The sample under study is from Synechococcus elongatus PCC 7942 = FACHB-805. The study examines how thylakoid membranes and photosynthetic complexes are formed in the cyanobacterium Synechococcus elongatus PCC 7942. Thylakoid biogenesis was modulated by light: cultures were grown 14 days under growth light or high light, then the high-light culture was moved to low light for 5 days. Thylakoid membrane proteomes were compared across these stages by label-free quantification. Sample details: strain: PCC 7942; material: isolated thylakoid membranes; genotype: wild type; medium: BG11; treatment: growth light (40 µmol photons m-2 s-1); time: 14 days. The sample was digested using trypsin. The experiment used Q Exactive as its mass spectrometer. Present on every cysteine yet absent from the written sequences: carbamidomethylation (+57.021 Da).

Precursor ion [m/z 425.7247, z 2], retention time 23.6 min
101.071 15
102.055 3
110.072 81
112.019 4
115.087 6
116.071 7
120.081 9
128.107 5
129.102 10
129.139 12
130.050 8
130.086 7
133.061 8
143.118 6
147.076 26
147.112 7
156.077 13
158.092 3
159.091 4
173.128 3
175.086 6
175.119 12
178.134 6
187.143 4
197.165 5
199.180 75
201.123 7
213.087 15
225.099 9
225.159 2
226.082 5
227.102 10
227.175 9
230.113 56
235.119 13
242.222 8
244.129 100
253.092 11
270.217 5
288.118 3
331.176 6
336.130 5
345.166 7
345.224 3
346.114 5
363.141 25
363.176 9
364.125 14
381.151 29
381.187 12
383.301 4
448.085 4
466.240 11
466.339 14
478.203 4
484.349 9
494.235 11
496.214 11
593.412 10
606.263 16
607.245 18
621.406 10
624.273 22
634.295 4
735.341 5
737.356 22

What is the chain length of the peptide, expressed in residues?
The peptide is 7 residues long.

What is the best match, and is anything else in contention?
LLQDHPQ
Reliability: firm, 99%

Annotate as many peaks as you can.
101.071 imm Q, 110.072 imm H, 130.050 y1-NH3, 147.076 y1, 199.180 a2, 225.099 int. DH-CO, 227.102 y2-NH3, 227.175 b2, 235.119 int. HP, 244.129 y2, 253.092 int. DH, 363.176 y3-H2O, 381.151 int. QDH, 381.187 y3, 478.203 y4-H2O, 494.235 int. LQDH, 496.214 y4, 606.263 y5-H2O, 607.245 y5-NH3, 624.273 y5, 737.356 y6

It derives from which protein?
N-acetyl-gamma-glutamyl-phosphate reductase (argC, Q31NA6), residues 25 to 31.

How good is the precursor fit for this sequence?
The calculated m/z comes out at 425.7245, for an error of +0.4 ppm.